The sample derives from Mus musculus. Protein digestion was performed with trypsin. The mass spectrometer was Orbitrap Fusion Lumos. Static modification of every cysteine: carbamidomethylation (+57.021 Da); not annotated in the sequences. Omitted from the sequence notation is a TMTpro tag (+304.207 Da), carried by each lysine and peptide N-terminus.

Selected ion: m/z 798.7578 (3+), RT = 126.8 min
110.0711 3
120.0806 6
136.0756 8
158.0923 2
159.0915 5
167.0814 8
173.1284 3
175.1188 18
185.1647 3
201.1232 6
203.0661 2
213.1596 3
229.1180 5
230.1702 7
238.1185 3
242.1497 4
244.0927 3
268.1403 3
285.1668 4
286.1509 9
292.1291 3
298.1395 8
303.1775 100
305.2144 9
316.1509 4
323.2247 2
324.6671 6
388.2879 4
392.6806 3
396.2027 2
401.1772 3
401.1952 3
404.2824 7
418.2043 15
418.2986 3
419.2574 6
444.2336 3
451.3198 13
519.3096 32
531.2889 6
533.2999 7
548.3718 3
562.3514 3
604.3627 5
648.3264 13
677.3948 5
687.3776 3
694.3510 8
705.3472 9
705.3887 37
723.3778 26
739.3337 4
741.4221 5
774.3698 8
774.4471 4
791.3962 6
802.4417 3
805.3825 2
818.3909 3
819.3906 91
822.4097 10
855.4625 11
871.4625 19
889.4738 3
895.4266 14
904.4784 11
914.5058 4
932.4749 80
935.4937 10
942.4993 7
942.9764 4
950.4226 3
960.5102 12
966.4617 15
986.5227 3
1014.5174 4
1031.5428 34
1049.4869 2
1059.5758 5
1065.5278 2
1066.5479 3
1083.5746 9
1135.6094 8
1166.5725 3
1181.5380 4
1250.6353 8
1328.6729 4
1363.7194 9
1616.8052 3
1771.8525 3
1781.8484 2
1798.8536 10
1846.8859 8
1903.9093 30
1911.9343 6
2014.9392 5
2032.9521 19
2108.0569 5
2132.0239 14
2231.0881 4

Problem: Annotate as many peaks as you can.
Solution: imm Y (136.0756); y_1-NH3+ (158.0923); internal-SL-CO (173.1284); y_1+ (175.1188); internal-LV-CO (185.1647); internal-SL (201.1232); internal-DS (203.0661); internal-LV (213.1596); internal-ID (229.1180); internal-LQ (242.1497); internal-N[Deamidated]Q (244.0927); y_2-H2O+ (285.1668); y_2-NH3+ (286.1509); internal-QY (292.1291); internal-IDS-H2O (298.1395); y_2+ (303.1775); whole tag (305.2144); internal-IDS (316.1509); y_3-NH3+ (401.1772); y_3+ (418.2043); b_1+ (419.2574); y_4+ (531.2889); b_2+ (533.2999); b_3+ (648.3264); y_5+ (694.3510); b_4+ (705.3472); y_12-NH3++ (723.3778); a_5+ (791.3962); y_6-NH3+ (805.3825); b_5+ (819.3906); y_6+ (822.4097); a_6+ (904.4784); b_6+ (932.4749); y_7+ (935.4937); b_7-NH3+ (1014.5174); b_7+ (1031.5428); y_9+ (1135.6094); y_10+ (1250.6353); b_10-H2O+ (1328.6729); y_11+ (1363.7194)

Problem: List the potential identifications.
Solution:
1) NNDGNLVIDSLLQYIN[Deamidated]QR, 0.99

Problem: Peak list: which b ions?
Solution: b1, b2, b3, b4, b5, b6 and b7.